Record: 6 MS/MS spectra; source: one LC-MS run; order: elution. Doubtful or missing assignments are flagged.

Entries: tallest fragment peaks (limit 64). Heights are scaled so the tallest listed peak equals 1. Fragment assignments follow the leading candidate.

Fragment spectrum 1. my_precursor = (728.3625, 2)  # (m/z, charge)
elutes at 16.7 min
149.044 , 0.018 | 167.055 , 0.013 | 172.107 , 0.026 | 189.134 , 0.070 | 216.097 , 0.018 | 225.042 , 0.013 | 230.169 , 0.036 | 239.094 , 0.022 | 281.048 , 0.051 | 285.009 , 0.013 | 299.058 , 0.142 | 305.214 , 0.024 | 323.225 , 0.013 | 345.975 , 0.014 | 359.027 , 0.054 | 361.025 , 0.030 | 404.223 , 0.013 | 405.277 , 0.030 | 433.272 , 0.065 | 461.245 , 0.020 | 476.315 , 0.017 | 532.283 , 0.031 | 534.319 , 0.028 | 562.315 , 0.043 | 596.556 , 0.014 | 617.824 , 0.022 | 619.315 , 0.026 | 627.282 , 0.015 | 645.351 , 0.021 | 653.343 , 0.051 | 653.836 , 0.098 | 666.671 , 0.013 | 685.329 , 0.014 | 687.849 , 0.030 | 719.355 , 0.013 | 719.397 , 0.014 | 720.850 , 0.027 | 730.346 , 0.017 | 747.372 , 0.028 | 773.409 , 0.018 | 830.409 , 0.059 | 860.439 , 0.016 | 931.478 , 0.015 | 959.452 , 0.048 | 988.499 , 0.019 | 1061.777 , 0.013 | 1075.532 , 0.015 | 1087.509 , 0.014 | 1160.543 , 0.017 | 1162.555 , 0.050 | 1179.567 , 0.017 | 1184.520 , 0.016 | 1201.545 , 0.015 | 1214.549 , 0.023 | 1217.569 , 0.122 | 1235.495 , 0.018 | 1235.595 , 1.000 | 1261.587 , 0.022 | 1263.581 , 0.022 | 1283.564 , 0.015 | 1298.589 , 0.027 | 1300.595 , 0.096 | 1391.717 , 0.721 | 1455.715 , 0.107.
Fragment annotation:
- 1455.715: precursor
- 189.134: y1
- 433.272: b1
- 830.409: y8-CH4SO
- 959.452: y9-CH4SO
- 562.315: b2
- 532.283: y5
- 405.277: a1
- 534.319: a2
- 747.372: y7
- 619.315: y6
- 172.107: y1-NH3
- 305.214: whole tag
- 645.351: b3-CH4SO
- 461.245: y4
- 988.499: b7-CH4SO
- 773.409: b4-CH4SO
- 730.346: y7-NH3
- 860.439: b5-CH4SO
- 1075.532: b8-CH4SO
- 931.478: b6-CH4SO
- 719.355: precursor-H2O 2+
- 404.223: y3
Best candidate: (tmtpro)-QEM(ox)QSAGSQR(me)
Confidence: tentative

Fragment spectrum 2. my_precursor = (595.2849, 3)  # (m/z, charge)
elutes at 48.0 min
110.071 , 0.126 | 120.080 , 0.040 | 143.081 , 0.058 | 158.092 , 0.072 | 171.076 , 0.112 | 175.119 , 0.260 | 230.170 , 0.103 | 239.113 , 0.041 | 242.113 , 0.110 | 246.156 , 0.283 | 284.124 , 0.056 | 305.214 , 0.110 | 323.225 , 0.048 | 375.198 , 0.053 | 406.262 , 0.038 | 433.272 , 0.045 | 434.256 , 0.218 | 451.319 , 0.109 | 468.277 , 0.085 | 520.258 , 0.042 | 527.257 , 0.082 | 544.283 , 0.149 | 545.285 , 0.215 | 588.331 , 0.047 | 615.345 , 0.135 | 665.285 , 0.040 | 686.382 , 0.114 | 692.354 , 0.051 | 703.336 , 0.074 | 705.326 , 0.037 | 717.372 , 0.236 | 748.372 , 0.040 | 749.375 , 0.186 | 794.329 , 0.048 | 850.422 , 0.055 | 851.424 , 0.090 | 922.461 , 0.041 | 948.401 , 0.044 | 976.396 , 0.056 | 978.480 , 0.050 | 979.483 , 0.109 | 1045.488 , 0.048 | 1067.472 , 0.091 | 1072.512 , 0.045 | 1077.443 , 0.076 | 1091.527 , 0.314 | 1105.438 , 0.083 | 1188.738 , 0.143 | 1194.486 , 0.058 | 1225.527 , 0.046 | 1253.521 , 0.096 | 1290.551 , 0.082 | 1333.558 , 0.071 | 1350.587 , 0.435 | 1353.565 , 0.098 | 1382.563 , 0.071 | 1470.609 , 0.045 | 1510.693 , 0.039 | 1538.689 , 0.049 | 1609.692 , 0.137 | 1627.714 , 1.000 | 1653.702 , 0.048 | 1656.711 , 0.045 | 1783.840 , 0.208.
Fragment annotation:
- 1350.587: y14
- 246.156: y2
- 175.119: y1
- 717.372: b4
- 434.256: b1
- 1783.840: precursor
- 305.214: whole tag
- 1067.472: y11
- 703.336: y7
- 158.092: y1-NH3
- 1333.558: y14-NH3
- 284.124: int PGE
- 375.198: y3
- 1538.689: b13
- 588.331: b3
- 1510.693: a13
- 406.262: a1
Best candidate: (tmtpro)-EPGEAAAEGAAEEAR with a sodium ion in place of a proton (+21.982 Da) (unlocalised)
Confidence: fairly confident

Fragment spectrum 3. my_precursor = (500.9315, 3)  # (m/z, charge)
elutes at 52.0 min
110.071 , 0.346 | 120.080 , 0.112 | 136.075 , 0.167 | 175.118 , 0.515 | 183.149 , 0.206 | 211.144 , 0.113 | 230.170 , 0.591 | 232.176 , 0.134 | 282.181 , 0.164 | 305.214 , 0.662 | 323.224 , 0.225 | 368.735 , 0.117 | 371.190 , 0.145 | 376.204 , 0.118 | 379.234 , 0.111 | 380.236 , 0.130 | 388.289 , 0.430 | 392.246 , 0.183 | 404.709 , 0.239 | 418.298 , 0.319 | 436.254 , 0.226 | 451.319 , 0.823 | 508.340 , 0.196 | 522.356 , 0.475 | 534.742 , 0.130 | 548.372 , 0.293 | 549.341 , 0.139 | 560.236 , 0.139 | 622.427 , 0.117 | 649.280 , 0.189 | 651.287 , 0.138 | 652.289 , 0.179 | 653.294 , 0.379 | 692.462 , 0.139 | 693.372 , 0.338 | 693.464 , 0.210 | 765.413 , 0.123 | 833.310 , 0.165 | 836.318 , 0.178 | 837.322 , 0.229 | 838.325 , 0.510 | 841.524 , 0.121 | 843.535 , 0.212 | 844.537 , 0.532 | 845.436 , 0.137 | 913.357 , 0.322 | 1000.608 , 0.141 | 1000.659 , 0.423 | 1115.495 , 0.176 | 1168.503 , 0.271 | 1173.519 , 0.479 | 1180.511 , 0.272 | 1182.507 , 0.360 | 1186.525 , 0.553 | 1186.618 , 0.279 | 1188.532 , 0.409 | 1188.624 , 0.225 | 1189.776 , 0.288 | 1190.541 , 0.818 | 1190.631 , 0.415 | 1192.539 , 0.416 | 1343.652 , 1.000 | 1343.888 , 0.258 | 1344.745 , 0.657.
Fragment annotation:
- 451.319: y1
- 305.214: whole tag
- 693.372: b4
- 404.709: y4 2+
- 508.340: y2
- 392.246: b1
- 136.075: Imm-Y
Best candidate: (tmtpro)-SVSDYDGK(tmtpro) plus a sodium ion in place of a proton (+21.982 Da), site not determined
Confidence: tentative

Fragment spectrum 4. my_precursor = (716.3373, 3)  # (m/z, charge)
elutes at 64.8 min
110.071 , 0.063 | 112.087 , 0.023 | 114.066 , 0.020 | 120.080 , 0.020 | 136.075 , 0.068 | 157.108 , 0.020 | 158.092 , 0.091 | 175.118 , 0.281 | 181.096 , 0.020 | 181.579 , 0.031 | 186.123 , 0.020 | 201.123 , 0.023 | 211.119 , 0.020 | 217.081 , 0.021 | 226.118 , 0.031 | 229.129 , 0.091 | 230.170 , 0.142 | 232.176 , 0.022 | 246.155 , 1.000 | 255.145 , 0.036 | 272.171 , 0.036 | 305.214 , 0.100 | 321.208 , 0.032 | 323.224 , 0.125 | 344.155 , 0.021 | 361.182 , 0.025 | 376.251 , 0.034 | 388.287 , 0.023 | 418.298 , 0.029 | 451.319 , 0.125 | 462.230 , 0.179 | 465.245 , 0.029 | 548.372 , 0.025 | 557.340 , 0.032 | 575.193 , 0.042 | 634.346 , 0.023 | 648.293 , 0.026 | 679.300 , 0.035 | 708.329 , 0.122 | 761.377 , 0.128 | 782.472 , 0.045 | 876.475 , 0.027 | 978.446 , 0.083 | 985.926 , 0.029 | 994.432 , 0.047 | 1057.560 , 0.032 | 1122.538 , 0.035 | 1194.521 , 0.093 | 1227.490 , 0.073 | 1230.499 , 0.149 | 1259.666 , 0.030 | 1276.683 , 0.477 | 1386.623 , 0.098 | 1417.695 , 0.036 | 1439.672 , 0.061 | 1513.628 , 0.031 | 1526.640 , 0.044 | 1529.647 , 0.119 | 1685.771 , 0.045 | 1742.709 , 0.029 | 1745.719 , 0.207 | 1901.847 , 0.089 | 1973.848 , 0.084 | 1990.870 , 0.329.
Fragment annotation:
- 246.155: y2
- 175.118: y1
- 462.230: y4
- 761.377: y7
- 305.214: whole tag
- 1386.623: b9
- 229.129: y2-NH3
- 158.092: y1-NH3
- 1901.847: b14
- 1685.771: b12
- 1417.695: y13
- 465.245: b1
- 648.293: y6
- 361.182: y3
- 112.087: Imm-R-NH3
- 344.155: y3-NH3
- 157.108: y1-H2O
- 181.096: y3 2+
Best candidate: (tmtpro)-C(cam)QDLSVNQDLADTDAR and a sodium ion in place of a proton (+21.982 Da), position not fixed by the fragments
Confidence: fairly confident

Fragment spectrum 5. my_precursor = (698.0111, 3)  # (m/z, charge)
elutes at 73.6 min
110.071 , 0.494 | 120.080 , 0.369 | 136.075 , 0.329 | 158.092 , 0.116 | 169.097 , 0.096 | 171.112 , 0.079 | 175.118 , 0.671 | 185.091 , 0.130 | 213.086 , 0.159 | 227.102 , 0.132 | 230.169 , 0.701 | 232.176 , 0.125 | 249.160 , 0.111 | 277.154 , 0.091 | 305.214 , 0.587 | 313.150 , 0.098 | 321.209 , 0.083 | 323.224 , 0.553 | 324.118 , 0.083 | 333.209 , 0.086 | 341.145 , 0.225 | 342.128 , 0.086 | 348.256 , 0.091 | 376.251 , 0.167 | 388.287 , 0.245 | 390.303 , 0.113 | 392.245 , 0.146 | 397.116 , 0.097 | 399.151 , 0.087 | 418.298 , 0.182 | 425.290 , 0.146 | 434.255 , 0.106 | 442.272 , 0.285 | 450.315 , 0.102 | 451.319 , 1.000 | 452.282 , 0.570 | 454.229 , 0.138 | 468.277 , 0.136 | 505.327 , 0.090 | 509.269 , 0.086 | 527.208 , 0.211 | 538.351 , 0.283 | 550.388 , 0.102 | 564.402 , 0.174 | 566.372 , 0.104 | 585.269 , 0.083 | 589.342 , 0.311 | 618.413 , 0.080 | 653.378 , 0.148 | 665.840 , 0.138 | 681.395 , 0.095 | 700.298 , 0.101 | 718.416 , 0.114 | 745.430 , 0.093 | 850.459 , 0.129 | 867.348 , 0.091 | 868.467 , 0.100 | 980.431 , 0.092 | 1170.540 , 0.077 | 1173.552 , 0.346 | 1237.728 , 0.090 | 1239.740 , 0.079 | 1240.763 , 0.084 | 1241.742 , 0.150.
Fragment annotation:
- 451.319: y1
- 305.214: whole tag
- 538.351: y2
- 341.145: int PGGE
- 527.208: b5
- 213.086: b2
- 653.378: y3
- 454.229: int PGGEL
- 185.091: a2
- 850.459: y6-H2O
- 868.467: y6
- 980.431: b10
- 867.348: b9
- 399.151: b4
- 342.128: b3
- 324.118: b3-H2O
- 585.269: int PGGELM
Best candidate: DPEGQPGGELMLGGTDSK(tmtpro)
Confidence: confident

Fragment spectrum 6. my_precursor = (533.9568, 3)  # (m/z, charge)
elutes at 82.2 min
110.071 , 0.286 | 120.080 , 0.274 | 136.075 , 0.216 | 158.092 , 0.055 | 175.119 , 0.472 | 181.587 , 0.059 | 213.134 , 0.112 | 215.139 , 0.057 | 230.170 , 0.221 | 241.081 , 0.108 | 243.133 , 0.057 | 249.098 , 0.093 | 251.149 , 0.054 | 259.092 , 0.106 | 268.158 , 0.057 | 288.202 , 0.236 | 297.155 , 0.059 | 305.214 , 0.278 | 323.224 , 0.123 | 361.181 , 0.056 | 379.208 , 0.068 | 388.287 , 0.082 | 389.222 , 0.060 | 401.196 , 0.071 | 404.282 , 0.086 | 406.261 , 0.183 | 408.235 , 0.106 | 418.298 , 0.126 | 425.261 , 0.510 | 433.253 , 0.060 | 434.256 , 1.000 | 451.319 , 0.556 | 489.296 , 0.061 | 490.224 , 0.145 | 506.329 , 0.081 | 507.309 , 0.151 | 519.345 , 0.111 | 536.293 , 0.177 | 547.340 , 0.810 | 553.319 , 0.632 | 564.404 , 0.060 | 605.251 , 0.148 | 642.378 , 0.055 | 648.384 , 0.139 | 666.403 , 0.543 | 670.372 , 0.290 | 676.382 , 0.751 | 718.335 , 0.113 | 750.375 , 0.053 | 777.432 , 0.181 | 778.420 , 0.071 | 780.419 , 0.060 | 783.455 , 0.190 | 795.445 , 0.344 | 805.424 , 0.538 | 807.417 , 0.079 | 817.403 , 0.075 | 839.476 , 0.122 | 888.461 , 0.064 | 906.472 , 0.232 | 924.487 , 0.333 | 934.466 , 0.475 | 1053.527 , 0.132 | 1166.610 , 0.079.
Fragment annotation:
- 434.256: b1
- 547.340: b2
- 676.382: b3
- 553.319: y4
- 666.403: y5
- 805.424: b4
- 425.261: y3
- 934.466: b5
- 175.119: y1
- 795.445: y6
- 924.487: y7
- 110.071: Imm-H
- 305.214: whole tag
- 288.202: y2
- 906.472: y7-H2O
- 406.261: a1
- 777.432: y6-H2O
- 536.293: y4-NH3
- 648.384: a3
- 1053.527: y8
- 213.134: y3 2+
- 519.345: a2
- 241.081: int EE-H2O
- 408.235: y3-NH3
- 259.092: int EE
- 1166.610: y9
- 778.420: y6-NH3
- 379.208: int LQH
- 389.222: y6-H2O 2+
- 215.139: int LE-CO
- 243.133: int LE
- 158.092: y1-NH3
- 251.149: int HL
Best candidate: (tmtpro)-ELEEELQHLR
Confidence: fairly confident

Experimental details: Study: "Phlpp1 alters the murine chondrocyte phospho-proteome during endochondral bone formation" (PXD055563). The sample under study is from Mus musculus. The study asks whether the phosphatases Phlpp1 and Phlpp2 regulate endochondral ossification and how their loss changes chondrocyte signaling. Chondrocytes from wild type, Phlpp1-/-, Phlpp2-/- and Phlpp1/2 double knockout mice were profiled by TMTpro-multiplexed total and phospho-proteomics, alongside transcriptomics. Sample conditions: material: chondrocytes; extract: total protein (unenriched); fraction: 10. Cleavage enzyme: trypsin. For these measurements the instrument was Orbitrap Fusion Lumos.